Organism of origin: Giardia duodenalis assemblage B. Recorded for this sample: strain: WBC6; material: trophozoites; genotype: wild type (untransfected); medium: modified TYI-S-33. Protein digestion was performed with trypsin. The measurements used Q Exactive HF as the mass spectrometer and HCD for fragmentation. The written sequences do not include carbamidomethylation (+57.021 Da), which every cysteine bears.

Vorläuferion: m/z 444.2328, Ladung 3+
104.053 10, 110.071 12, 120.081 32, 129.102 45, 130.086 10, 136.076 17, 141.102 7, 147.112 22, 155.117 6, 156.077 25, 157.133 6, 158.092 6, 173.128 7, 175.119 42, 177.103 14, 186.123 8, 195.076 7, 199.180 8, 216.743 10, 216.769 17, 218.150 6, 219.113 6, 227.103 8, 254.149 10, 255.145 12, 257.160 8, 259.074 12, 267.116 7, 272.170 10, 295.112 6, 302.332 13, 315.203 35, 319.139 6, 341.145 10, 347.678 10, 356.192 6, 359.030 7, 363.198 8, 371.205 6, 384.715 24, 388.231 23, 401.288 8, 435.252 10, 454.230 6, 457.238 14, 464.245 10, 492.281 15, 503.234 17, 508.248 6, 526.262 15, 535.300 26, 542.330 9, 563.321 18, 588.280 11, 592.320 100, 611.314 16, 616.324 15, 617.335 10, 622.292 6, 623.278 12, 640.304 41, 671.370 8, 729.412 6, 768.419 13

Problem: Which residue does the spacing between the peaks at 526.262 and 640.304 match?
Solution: Measured gap 114.042 versus residue mass 114.043: a match to asparagine (N).

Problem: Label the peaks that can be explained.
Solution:
* 120.08 = b3-H2O++
* 158.09 = y1-NH3
* 175.12 = y1
* 257.16 = b3
* 319.14 = internal GFN
* 371.21 = y3-NH3
* 388.23 = y3
* 508.25 = b6-H2O
* 526.26 = b6
* 535.30 = y4
* 592.32 = y5
* 622.29 = b7-H2O
* 623.28 = b7-NH3
* 640.30 = b7

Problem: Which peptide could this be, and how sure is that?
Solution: KAGPGDNVGFNVR (confidence 0.99)
Another precursor seems to contribute: KVTYAPENLPAK [z=3] - y1 147.11, y2 218.15, y3 315.20, b4 492.28, y5 542.33, b5 563.32, y6 671.37